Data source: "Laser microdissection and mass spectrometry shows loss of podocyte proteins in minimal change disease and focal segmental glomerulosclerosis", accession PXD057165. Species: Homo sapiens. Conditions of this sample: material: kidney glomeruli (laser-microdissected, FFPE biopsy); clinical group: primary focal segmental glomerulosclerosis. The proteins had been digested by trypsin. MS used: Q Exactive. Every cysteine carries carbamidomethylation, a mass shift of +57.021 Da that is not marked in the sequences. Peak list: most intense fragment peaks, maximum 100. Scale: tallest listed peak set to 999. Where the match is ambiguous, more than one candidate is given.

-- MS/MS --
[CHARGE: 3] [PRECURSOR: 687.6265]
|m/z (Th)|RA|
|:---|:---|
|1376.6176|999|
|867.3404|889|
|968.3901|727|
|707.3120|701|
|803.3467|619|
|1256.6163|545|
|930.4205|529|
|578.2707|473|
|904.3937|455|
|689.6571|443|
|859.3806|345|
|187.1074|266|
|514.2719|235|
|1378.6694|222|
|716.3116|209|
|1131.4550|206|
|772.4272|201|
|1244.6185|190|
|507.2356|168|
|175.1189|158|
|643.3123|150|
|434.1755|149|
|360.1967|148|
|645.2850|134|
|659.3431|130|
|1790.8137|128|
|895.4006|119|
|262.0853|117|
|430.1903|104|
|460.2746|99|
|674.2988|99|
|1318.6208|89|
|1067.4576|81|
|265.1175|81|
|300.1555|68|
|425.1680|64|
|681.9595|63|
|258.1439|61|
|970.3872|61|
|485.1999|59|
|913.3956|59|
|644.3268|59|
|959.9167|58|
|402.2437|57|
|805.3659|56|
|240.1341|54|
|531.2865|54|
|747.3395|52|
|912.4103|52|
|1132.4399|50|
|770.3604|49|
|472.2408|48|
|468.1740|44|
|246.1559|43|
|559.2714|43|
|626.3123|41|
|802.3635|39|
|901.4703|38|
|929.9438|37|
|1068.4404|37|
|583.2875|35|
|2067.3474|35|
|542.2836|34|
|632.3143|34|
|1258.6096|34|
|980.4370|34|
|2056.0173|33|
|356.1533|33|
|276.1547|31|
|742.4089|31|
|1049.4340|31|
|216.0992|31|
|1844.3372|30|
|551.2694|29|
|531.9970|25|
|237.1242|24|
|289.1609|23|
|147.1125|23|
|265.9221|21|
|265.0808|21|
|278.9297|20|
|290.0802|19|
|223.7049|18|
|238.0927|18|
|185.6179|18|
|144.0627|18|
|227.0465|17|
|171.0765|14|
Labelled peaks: 175.12 -> y(1) | 246.16 -> y(2) | 360.20 -> y(3) | 507.24 -> y(4) | 578.27 -> y(5) | 707.31 -> y(6) | 867.34 -> y(7) | 434.18 -> y(7)++ | 968.39 -> y(8) | 1131.46 -> y(9) | 472.24 -> b(4) | 559.27 -> b(5) | 674.30 -> b(6) | 802.36 -> b(7) | 859.38 -> b(8) | 430.19 -> b(8)++ | 930.42 -> b(9) | 514.27 -> y(5)-CH4SO | 643.31 -> y(6)-CH4SO | 803.35 -> y(7)-CH4SO | 425.17 -> y(7)-H2O++ | 904.39 -> y(8)-CH4SO | 1067.46 -> y(9)-CH4SO | 912.41 -> b(9)-H2O | 913.40 -> b(9)-NH3 | 187.11 -> a(2) | 681.96 -> p-NH3+++ | 237.12 -> int(YT-CO) | 240.13 -> int(KE-H2O) | 258.14 -> int(KE) | 262.09 -> int(TC) | 265.12 -> int(YT) | 290.08 -> int(CE)
Leading candidate: DVKESDQGAYTCEAM(ox)NAR
Assignment confidence: 99%
Modifications: oxidation on M15
Formula: C81H129N25O34S2
Theoretical neutral mass: 2059.8575 Da
Mass error: +0.1 ppm
Matched intensity: 59%
Species: Homo sapiens